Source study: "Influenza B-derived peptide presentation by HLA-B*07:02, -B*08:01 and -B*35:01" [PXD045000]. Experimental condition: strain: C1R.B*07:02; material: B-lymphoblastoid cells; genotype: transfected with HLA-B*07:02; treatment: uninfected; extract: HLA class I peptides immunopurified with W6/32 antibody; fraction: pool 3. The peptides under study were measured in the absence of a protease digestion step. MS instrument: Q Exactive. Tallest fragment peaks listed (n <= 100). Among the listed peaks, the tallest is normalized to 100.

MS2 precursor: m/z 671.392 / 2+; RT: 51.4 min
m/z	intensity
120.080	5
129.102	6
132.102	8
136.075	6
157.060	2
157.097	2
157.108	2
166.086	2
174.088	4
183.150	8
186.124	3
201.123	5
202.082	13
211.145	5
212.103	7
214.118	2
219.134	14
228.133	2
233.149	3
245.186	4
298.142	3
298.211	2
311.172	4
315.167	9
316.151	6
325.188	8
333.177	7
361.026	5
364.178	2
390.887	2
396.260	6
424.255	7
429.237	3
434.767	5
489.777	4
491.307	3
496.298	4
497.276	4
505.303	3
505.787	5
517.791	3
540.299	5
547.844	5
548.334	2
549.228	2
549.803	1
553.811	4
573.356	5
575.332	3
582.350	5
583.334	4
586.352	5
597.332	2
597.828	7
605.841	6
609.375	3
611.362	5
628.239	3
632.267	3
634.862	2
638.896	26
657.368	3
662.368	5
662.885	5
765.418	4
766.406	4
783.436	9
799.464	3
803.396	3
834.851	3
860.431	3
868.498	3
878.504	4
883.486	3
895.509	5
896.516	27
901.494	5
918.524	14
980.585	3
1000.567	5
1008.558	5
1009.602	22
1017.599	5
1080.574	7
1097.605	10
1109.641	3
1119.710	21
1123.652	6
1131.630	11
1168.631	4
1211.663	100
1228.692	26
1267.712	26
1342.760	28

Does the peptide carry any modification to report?
The answer is no.

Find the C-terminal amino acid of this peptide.
It is leucine or isoleucine (L/I).

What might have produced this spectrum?
LPNVGKSSLINSL [confident, 99%]

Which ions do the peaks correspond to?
{"1211.663": "y12-NH3", "896.516": "b9", "1228.692": "y12", "1009.602": "b10", "219.134": "y2", "918.524": "y9", "202.082": "int NS", "1131.630": "y11", "315.167": "y3-H2O", "783.436": "b8", "325.188": "b3", "183.150": "a2", "132.102": "y1", "333.177": "y3", "212.103": "int PN", "424.255": "b4", "129.102": "int VG-CO", "316.151": "y3-NH3", "396.260": "a4", "605.841": "b12^2+", "1123.652": "b11", "201.123": "y2-H2O", "1017.599": "y10", "662.885": "precursor-NH3^2+", "901.494": "y9-NH3", "1000.567": "y10-NH3", "211.145": "b2", "878.504": "b9-H2O", "765.418": "b8-H2O", "174.088": "int NS-CO", "311.172": "int PNV", "766.406": "b8-NH3", "553.811": "b11-NH3^2+", "496.298": "b10-H2O^2+", "609.375": "b6", "505.303": "b10^2+", "429.237": "y4-NH3", "186.124": "int GK", "228.133": "int IN", "597.332": "b12-NH3^2+", "214.118": "int NV", "157.097": "int VG"}

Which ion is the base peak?
m/z 1211.663 is assigned as y12-NH3, that is, the last 12 residues (PNVGKSSLINSL), charge 1+ after loss of ammonia.

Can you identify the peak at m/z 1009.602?
Identity of m/z 1009.602: b10 - the first 10 residues (LPNVGKSSLI), charge 1+.